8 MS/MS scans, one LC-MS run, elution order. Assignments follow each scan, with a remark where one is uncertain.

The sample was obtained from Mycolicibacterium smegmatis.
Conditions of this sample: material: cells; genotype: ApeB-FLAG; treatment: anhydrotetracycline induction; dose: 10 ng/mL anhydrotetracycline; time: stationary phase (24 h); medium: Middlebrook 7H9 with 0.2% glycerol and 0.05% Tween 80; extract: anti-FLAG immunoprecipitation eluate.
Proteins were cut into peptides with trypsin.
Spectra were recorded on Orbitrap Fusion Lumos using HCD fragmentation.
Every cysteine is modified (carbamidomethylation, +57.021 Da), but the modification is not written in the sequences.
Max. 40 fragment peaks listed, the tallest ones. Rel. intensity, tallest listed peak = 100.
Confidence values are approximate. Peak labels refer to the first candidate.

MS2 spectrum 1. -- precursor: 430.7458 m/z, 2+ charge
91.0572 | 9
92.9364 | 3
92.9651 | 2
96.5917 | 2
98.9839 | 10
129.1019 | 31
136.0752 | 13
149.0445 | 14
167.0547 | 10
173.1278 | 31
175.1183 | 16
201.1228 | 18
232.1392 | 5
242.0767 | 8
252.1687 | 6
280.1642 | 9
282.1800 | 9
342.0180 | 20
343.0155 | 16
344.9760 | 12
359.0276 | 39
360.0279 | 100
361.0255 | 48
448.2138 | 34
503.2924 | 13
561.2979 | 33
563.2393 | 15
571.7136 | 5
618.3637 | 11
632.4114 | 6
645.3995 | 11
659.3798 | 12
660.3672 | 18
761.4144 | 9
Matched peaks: 175.1183 = y1, 232.1392 = y2, 448.2138 = y4, 561.2979 = y5, 660.3672 = y6, 761.4144 = y7, 201.1228 = b2, 282.1800 = b3-H2O, 173.1278 = a2
Best hit: VTVLSEGR
Chance of being right: 0.99
Competing matches: nothing close
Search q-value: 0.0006

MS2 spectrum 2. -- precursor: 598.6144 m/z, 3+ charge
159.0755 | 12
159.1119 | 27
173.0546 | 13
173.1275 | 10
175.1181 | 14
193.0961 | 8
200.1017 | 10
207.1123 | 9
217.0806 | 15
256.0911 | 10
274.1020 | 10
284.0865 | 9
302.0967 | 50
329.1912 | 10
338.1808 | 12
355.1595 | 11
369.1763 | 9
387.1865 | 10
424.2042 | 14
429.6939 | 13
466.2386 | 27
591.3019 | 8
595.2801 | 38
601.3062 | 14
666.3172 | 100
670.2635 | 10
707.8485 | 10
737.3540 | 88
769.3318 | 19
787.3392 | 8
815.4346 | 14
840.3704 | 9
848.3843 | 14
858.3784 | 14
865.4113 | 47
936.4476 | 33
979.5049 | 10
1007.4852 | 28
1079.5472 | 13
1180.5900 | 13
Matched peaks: 175.1181 = y1, 338.1808 = y2, 466.2386 = y3, 595.2801 = y4, 666.3172 = y5, 737.3540 = y6, 369.1763 = y6(2+), 865.4113 = y7, 936.4476 = y8, 1007.4852 = y9, 173.0546 = b2, 302.0967 = b3, 787.3392 = b8, 858.3784 = b9, 848.3843 = y7-NH3, 424.2042 = y7-H2O(2+), 284.0865 = b3-H2O, 670.2635 = b7-H2O, 769.3318 = b8-H2O, 840.3704 = b9-H2O, 274.1020 = a3, 159.0755 = int AS, 200.1017 = int AQ, 387.1865 = int IDAS
Best hit: DGEIDASVAAQAAEQYR
Chance of being right: 0.99
Competing matches: nothing close
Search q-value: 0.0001; Taxon: Mycolicibacterium smegmatis

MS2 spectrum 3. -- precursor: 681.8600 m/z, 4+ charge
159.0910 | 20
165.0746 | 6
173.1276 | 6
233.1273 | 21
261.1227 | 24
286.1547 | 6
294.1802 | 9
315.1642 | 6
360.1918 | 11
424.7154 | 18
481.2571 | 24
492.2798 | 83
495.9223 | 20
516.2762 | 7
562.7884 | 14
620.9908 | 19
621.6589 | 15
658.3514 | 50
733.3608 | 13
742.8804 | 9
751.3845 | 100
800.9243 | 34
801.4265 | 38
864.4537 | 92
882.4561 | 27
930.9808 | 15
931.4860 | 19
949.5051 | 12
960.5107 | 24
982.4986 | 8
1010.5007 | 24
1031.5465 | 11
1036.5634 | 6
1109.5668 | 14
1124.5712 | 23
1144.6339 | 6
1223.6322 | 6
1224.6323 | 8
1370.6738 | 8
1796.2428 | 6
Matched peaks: 294.1802 = y2, 492.2798 = y4, 960.5107 = y9, 1031.5465 = y10, 516.2762 = y10(2+), 1144.6339 = y11, 658.3514 = y13(2+), 800.9243 = y15(2+), 882.4561 = y16(2+), 930.9808 = y17(2+), 620.9908 = y17(3+), 864.4537 = b9, 481.2571 = b10(2+), 1124.5712 = b11, 562.7884 = b11(2+), 1223.6322 = b12, 742.8804 = y14-NH3(2+), 733.3608 = b8-H2O, 233.1273 = int PY-CO, 261.1227 = int PY, 286.1547 = int VW, 360.1918 = int PYV, 159.0910 = immonium W, 801.4265 = y15(2+) iso1, 931.4860 = y17(2+) iso1, 1224.6323 = b12 iso1
Best hit: LGAAHATELPYVWGNLAAGPKDPTFK
Chance of being right: 0.90
Competing matches: nothing close
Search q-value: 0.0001

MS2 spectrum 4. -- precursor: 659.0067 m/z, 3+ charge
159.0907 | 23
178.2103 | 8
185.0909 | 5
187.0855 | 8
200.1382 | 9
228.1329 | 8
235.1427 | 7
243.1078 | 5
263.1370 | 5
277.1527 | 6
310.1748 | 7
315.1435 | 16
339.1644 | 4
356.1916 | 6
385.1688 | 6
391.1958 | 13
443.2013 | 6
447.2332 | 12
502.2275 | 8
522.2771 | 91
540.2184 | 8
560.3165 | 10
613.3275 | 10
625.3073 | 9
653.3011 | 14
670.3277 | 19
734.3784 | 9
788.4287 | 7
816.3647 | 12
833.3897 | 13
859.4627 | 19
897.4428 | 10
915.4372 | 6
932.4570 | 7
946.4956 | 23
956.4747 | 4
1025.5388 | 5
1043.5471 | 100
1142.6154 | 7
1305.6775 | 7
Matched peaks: 310.1748 = y2, 447.2332 = y3, 560.3165 = y4, 788.4287 = y6, 859.4627 = y7, 946.4956 = y8, 1043.5471 = y9, 522.2771 = y9(2+), 1142.6154 = y10, 1305.6775 = y11, 315.1435 = b3, 443.2013 = b4, 670.3277 = b6, 833.3897 = b7, 932.4570 = b8, 1025.5388 = y9-H2O, 540.2184 = b5-NH3, 653.3011 = b6-NH3, 816.3647 = b7-NH3, 915.4372 = b8-NH3, 185.0909 = int PS, 200.1382 = int NI-CO, 228.1329 = int NI, 235.1427 = int YV-CO, 243.1078 = int QN, 263.1370 = int YV, 277.1527 = int IY, 356.1916 = int QNI, 385.1688 = int PSAE, 391.1958 = int NIY, 159.0907 = immonium W
Best hit: AGWQNIYVPSAEVLHYK
Chance of being right: 0.99
Competing matches: nothing close
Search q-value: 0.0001

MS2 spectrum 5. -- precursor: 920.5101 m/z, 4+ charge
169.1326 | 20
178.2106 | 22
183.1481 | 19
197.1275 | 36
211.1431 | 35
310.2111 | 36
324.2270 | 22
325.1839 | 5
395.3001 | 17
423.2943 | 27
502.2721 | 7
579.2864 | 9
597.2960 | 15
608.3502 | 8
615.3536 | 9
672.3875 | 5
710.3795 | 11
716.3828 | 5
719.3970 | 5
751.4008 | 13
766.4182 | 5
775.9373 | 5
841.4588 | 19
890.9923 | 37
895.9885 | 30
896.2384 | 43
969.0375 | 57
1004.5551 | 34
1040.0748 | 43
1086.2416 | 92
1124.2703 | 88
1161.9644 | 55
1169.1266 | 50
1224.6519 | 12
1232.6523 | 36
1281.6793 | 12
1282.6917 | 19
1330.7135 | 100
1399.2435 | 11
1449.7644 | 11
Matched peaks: 502.2721 = y6, 615.3536 = y7, 1281.6793 = y15, 719.3970 = y16(2+), 775.9373 = y17(2+), 841.4588 = y18(2+), 890.9923 = y19(2+), 969.0375 = y21(2+), 1004.5551 = y22(2+), 1040.0748 = y23(2+), 1232.6523 = y27(2+), 1330.7135 = y29(2+), 1399.2435 = y30(2+), 1449.7644 = y31(2+), 1086.2416 = y35(3+), 197.1275 = b2, 310.2111 = b3, 423.2943 = b4, 608.3502 = b12(2+), 672.3875 = b13(2+), 169.1326 = a2, 395.3001 = a4, 183.1481 = int PL-CO, 211.1431 = int PL, 324.2270 = int PLI, 325.1839 = int PVQ
Best hit: VPLIGSTITHPVQGEAAAGVVMLRPASPGTGVIAGGAAR
Chance of being right: 0.90
Competing matches: nothing close
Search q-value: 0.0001; Taxon: Mycolicibacterium smegmatis

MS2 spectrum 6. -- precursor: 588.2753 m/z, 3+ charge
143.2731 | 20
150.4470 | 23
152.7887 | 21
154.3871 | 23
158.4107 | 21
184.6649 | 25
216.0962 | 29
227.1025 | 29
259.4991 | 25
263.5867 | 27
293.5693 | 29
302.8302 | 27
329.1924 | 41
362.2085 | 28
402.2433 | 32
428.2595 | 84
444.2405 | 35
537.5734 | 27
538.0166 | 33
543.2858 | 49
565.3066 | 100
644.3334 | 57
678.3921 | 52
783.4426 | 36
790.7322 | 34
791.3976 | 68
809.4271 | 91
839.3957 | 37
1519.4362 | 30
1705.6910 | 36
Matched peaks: 402.2433 = y3, 565.3066 = y4, 678.3921 = y5, 809.4271 = y6
Best hit: GVDDFEYQMLYNIR
Chance of being right: 0.90
Competing matches: nothing close
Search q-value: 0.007; Taxon: Mycolicibacterium smegmatis
Probably co-isolated: TNNNLADLIFTDVPGR (3+, m/z 587.30): 216.0962 = b2, 329.1924 = y3, 428.2595 = y4, 543.2858 = y5, 644.3334 = y6

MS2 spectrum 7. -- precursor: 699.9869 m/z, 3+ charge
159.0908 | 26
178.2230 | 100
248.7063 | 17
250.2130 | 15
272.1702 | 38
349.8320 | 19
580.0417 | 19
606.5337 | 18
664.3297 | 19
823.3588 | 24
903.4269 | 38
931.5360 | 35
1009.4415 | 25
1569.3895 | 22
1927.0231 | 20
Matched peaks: 272.1702 = y2, 823.3588 = y6, 1009.4415 = y7, 903.4269 = b8, 159.0908 = immonium W
Best hit: RVDVDFNGWWMCM[Oxidation]IPR
Chance of being right: 0.45
Competing matches: RVDVDFNGWWM[Oxidation]CMIPR (prob. 0.40)
Taxon: Mycolicibacterium smegmatis

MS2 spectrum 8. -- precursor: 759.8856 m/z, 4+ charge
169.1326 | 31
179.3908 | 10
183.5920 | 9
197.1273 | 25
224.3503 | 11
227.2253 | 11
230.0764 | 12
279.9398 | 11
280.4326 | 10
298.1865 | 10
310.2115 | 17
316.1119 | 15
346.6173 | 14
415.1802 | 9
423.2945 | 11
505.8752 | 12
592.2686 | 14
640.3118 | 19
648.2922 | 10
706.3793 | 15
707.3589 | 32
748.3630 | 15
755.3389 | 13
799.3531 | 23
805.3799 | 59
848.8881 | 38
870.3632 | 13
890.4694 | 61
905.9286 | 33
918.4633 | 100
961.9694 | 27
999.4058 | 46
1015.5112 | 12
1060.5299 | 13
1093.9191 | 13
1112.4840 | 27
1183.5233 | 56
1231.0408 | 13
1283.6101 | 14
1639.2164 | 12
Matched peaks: 640.3118 = y5, 755.3389 = y6, 870.3632 = y7, 999.4058 = y8, 1112.4840 = y9, 1183.5233 = y10, 592.2686 = y10(2+), 799.3531 = y14(2+), 848.8881 = y15(2+), 961.9694 = y17(2+), 748.3630 = b6, 805.3799 = b7, 918.4633 = b8, 1015.5112 = b9, 890.4694 = a8, 169.1326 = int PV-CO, 197.1273 = int PV, 310.2115 = int IPV, 316.1119 = int DEA, 415.1802 = int IEDG, 423.2945 = int IPVL
Best hit: AYRIEDGIPVLLVDEAVAIEDDAEHQR
Chance of being right: 0.99
Competing matches: nothing close
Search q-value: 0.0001; Taxon: Mycolicibacterium smegmatis